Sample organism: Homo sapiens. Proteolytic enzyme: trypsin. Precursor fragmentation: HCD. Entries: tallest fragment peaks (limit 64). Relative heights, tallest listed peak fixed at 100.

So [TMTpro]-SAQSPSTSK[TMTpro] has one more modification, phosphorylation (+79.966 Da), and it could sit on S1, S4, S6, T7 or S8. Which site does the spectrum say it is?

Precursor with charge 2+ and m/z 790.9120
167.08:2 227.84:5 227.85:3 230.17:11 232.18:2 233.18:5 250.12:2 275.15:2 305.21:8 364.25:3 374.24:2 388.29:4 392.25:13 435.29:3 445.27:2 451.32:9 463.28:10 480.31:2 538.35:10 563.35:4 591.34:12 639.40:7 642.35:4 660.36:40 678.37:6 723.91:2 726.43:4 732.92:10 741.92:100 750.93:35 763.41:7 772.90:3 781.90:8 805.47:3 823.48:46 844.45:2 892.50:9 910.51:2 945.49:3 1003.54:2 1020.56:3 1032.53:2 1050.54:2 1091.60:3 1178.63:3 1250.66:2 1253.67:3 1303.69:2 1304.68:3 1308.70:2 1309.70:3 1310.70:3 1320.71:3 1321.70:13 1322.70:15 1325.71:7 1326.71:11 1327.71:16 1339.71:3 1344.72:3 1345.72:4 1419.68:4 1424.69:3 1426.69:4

Result: site S4, [TMTpro]-SAQS[Phospho]PSTSK[TMTpro]. The site that agrees with y(4) at 726.43 and y(5) at 823.48 is S4 and not S6. b(1) at 392.25, b(2) at 463.28 and b(3) at 591.34 will fit S4 but will not fit S1. ion(s): y(3) at 639.40, y(4) at 726.43 and y(5) at 823.48 | fits: S4 | does not fit: T7.

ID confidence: almost certain
What each peak is:
305.21	tag ion
364.25	a(1)
392.25	b(1)
435.29	a(2)
445.27	b(2)-H2O
451.32	y(1)
463.28	b(2)
538.35	y(2)
563.35	a(3)
591.34	b(3)
639.40	y(3)
660.36	b(4)-H3PO4
726.43	y(4)
741.92	p-H3PO4^2+
781.90	p-H2O^2+
805.47	y(5)-H2O
823.48	y(5)
844.45	b(6)-H3PO4
892.50	y(6)-H3PO4
945.49	b(7)-H3PO4
1020.56	y(7)-H3PO4
1032.53	b(8)-H3PO4
1091.60	y(8)-H3PO4